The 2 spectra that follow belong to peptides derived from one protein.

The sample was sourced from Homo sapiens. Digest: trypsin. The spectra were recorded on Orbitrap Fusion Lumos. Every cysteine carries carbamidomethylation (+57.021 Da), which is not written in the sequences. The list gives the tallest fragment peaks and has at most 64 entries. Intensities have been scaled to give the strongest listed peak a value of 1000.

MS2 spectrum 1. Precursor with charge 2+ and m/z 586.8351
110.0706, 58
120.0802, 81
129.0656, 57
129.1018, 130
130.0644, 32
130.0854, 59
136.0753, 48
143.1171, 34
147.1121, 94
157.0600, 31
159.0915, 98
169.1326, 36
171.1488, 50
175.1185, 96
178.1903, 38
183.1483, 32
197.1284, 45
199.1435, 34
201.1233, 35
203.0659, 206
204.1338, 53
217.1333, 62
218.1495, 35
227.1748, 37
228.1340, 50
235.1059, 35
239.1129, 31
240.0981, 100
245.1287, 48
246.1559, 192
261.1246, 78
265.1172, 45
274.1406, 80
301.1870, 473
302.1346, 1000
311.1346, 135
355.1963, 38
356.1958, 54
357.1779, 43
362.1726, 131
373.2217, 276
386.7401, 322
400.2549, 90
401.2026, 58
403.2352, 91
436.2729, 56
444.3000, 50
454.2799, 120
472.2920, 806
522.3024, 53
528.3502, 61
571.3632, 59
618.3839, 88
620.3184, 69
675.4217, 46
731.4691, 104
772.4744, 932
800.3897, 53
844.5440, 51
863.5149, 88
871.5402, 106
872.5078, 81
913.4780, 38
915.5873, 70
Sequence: SDVVPFKVPGK
P(correct): 0.99
Explained peaks:
F immonium 120.0802
y1-H2O 129.1018
y1-NH3 130.0854
y1 147.1121
VP-CO internal 169.1326
VV-CO internal 171.1488
VP internal 197.1284
VV internal 199.1435
b2 203.0659
y2 204.1338
PF-CO internal 217.1333
PF internal 245.1287
a3 274.1406
y3 301.1870
b3 302.1346
PFK internal 373.2217
y7 2+ 386.7401
y4 400.2549
b4 401.2026
y8 2+ 436.2729
VPFK internal 472.2920
y5 528.3502
y6 675.4217
y7 772.4744
y8 871.5402

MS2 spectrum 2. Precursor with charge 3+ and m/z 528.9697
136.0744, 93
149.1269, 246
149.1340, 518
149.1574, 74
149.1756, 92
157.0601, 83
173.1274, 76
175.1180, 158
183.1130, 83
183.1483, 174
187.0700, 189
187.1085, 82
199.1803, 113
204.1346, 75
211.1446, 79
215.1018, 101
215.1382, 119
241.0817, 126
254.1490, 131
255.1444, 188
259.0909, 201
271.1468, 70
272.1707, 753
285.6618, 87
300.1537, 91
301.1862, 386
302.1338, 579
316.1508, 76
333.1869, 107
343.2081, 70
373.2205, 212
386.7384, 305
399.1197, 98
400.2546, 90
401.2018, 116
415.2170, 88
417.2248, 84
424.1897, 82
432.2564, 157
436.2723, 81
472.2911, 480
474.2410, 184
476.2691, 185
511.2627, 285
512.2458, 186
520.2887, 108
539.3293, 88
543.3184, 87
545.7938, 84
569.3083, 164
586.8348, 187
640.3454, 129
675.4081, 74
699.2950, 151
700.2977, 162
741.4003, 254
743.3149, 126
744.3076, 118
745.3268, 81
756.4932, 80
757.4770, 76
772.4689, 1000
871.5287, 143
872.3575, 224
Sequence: EGLLSDVVPFKVPGK
P(correct): 0.99
Explained peaks:
b2 187.0700
y2-NH3 187.1085
y2 204.1346
VPG internal 254.1490
b3 300.1537
y3 301.1862
SDV internal 302.1338
LSD internal 316.1508
PFK internal 373.2205
y7 2+ 386.7384
y4 400.2546
SDVV internal 401.2018
LSDV internal 415.2170
y8 2+ 436.2723
VPFK internal 472.2911
y10 2+ 543.3184
y11 2+ 586.8348
y7 772.4689
y8 871.5287

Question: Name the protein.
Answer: Trifunctional enzyme subunit beta, mitochondrial (HADHB, P55084).

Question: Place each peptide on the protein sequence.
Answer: EGLLSDVVPFKVPGK (258-272), SDVVPFKVPGK (262-272).

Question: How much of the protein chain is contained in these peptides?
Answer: Of the 474 residues in the protein, the peptides cover 15, or 3%.